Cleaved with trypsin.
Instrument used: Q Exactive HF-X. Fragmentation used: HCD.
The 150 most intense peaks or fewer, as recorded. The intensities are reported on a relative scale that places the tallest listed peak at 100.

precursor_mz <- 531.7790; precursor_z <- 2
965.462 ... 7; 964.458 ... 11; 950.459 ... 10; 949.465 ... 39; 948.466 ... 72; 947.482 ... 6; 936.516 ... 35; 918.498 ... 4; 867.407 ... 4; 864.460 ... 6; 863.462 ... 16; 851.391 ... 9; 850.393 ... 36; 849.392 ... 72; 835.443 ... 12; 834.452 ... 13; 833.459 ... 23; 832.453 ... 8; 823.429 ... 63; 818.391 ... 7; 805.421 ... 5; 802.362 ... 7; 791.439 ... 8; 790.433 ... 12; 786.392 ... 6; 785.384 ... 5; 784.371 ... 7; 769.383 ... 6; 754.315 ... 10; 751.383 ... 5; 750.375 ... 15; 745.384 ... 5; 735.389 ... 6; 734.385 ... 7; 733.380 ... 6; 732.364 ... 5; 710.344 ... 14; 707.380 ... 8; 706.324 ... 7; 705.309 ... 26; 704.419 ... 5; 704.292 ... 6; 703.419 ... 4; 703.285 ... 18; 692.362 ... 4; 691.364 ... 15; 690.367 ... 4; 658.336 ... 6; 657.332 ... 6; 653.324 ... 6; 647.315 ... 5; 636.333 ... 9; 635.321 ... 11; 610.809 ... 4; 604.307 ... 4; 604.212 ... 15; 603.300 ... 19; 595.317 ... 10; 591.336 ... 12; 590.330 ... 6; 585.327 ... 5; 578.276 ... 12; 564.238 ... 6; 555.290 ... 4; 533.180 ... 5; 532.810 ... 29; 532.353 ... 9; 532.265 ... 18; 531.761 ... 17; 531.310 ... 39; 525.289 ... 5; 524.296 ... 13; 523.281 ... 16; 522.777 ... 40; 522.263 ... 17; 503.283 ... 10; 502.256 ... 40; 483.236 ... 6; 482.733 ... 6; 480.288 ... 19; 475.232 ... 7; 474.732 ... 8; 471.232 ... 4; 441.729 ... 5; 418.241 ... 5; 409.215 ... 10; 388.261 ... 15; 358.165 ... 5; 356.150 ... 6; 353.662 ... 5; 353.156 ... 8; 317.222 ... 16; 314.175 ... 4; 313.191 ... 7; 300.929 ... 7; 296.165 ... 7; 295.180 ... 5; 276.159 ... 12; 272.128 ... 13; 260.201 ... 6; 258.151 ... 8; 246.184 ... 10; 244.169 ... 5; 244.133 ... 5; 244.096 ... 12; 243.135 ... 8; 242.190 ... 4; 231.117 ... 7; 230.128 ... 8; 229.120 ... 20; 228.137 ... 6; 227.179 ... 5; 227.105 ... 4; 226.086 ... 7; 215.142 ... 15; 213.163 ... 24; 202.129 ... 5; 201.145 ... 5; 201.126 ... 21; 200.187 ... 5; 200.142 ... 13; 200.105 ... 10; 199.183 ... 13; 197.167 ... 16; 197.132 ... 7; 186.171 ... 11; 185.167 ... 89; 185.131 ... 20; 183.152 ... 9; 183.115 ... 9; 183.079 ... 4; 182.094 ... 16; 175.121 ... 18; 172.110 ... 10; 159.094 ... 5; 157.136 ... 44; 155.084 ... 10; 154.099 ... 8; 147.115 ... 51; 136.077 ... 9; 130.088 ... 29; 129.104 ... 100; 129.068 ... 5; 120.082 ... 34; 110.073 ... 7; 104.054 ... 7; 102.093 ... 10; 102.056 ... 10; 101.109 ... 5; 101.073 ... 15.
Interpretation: QALFTPEEK, 90%
Molecular formula: C48H75N11O16 | Calculated mass: 1061.5393 Da | Precursor mass error: +3.9 ppm | Intensity explained: 24% | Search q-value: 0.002 | Order taken from the database: Q1-A2, P6-E7
Fragment annotation:
129.104  y1-H2O
147.115  y1
522.777  precursor-H2O 2+
502.256  y4
120.082  imm. F
130.088  y1-NH3
603.300  y5
863.462  y7
523.281  precursor-H2O 2+ M+1
182.094  b2-H2O
750.375  y6
101.073  a1
276.159  y2
200.105  b2
102.056  imm. E
172.110  a2
258.151  y2-H2O
313.191  b3
296.165  b3-NH3
864.460  y7 M+1
356.150  internal PEE
295.180  b3-H2O
751.383  y6 M+1
101.109  imm. K
732.364  y6-H2O
183.079  b2-NH3
604.307  y5 M+1